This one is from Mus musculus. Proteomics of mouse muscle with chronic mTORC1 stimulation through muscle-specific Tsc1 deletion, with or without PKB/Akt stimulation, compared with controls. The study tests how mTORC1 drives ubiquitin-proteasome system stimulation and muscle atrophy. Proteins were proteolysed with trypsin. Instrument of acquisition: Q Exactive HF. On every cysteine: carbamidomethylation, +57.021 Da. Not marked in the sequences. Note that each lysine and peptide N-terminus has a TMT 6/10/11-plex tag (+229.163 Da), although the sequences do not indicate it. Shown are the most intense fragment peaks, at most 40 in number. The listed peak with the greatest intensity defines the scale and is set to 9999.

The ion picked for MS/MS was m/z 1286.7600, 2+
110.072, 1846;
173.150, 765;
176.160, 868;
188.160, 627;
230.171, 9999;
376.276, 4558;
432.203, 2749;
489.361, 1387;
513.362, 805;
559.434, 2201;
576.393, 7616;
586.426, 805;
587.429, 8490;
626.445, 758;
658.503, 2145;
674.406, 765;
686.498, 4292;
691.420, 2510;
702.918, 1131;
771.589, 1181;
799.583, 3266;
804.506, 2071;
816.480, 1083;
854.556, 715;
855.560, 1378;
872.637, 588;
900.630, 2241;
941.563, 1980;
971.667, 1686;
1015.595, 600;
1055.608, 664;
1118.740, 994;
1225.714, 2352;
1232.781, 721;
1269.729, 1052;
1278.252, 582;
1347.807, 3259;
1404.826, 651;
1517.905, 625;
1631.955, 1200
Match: KVITAFNDGLNHLDSLK, confident
Modified residues: only the fixed ones
Molecular formula: C108[13C]12H197N26[15N]3O32
Monoisotopic mass: 2571.4993 Da
Matched intensity: 87%
Bonds covered: 16 of 16
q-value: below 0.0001
Measured neutral mass: 2571.505 Da
Residues the ladder does not order: none
Explained peaks: 376.28 -> y1, 489.36 -> y2, 576.39 -> y3, 691.42 -> y4, 804.51 -> y5, 941.56 -> y6, 1055.61 -> y7, 1225.71 -> y9, 587.43 -> b1, 686.50 -> b2, 799.58 -> b3, 900.63 -> b4, 971.67 -> b5, 1118.74 -> b6, 1232.78 -> b7, 1347.81 -> b8, 674.41 -> b8 2+, 1404.83 -> b9, 702.92 -> b9 2+, 1517.91 -> b10, 1631.96 -> b11, 816.48 -> b11 2+, 559.43 -> a1, 658.50 -> a2, 771.59 -> a3, 872.64 -> a4, 1278.25 -> prec-NH3 2+, 110.07 -> Imm-H, 230.17 -> intact tag